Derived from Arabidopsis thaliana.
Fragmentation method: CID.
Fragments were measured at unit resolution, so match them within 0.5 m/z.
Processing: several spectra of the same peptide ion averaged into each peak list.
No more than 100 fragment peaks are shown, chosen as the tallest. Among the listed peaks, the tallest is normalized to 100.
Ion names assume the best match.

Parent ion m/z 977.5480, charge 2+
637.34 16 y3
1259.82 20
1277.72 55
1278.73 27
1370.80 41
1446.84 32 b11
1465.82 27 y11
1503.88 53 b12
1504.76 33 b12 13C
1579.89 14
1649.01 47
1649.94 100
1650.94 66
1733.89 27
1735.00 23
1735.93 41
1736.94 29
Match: (+304.21)-AIMQAAQEVAEGK(+304.21) [highly likely]
Formula: C70[13C]14H144N22[15N]2O26S | Calculated mass: 1953.0815 Da | Share of listed intensity explained: 25% | Protein match: Fumarate hydratase 1, mitochondrial (FUM1, P93033) | Position in protein: 101-113